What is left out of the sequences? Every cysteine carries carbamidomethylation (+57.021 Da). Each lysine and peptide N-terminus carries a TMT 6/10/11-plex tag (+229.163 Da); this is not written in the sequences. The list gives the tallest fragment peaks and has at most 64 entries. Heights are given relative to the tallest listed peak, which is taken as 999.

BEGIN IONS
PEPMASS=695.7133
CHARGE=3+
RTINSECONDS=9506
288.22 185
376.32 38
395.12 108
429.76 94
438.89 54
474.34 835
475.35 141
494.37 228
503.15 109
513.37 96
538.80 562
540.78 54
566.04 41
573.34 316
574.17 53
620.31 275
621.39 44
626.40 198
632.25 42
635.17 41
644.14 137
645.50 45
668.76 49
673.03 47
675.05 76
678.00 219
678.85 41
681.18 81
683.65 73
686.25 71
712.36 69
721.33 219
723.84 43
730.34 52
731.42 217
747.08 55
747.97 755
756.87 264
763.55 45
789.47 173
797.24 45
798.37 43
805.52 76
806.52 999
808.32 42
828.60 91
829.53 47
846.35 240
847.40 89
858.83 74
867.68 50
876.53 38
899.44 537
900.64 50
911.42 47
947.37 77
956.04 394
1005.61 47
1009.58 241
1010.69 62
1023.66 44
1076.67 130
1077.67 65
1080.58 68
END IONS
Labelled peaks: 288.22 is y2 +LR, 474.34 is y3 +W, 573.34 is y4 +V, 731.42 is y6 +SA, 846.35 is y7 +D, 1009.58 is y8 +Y, 1080.58 is y9 +A, 540.78 is y9++, 730.34 is y12++ +YSE, 513.37 is b3 +LAV, 626.40 is b4 +L, 789.47 is b5 +Y, 876.53 is b6 +S, 1005.61 is b7 +E, 1076.67 is b8 +A, 538.80 is b8++, 620.31 is b9++ +Y, 678.00 is b10++ +D, 756.87 is b12++ +SA, 806.52 is b13++ +V, 899.44 is b14++ +W, 956.04 is b15++ +L, 712.36 is b11-H2O++, 747.97 is b12-H2O++, 721.33 is b11++ or y12-H2O++, 475.35 is y3 M+1, 574.17 is y4 M+1, 847.40 is y7 M+1, 1010.69 is y8 M+1, 1077.67 is b8 M+1
Sequence: LAVLYSEAYDSAVWLR (99%)
Modified residues: only the fixed ones
Molecular formula: C95[13C]4H150N21[15N]O27
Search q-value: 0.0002
Source protein: Uncharacterized protein (PAPYR_10120, A0ABQ8UCE1)
Residues: 288-303
Species: Paratrimastix pyriformis
Precursor neutral mass: 2084.118 Da
Order taken from the database: L1-V3, S11-A12

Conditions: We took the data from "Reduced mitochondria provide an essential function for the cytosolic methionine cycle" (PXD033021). Sample: Paratrimastix pyriformis. The sample: material: cells; tmt channels: differential centrifugation subcellular fractions (LOPIT). The enzyme used for digestion was trypsin. Fragmentation by CID; spectra measured on Orbitrap Fusion. Fragment m/z values are accurate only to about 0.5.